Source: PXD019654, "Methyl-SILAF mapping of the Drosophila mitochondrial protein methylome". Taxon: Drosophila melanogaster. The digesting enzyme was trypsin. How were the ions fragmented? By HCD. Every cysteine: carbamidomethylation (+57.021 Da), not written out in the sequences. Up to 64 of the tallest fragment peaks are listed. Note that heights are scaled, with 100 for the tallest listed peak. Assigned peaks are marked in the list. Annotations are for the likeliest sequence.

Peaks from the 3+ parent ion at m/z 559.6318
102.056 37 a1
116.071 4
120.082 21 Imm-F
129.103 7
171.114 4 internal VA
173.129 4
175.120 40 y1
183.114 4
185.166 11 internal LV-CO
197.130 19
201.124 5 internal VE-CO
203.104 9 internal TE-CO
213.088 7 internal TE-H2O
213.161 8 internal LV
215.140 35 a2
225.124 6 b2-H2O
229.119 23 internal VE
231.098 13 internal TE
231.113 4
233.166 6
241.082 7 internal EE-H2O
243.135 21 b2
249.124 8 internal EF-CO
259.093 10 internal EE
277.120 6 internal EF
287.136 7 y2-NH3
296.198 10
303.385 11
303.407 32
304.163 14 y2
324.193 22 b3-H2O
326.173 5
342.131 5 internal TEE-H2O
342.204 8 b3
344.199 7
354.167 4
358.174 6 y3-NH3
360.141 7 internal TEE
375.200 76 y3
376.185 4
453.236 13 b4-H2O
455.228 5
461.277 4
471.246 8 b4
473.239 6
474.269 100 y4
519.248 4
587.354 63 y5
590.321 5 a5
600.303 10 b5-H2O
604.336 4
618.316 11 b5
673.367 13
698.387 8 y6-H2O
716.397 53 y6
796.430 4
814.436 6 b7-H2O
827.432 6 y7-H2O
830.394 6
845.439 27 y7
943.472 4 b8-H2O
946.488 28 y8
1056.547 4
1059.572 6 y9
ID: ELVEFLTEEIVAER
Certainty: secure, 99%
Alternatives: none found
PTMs: none; Share of listed intensity explained: 82%; Backbone bonds with an ion: 12 of 13; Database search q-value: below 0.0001; Precursor neutral mass: 1675.874 Da; Order taken from the database: E1-L2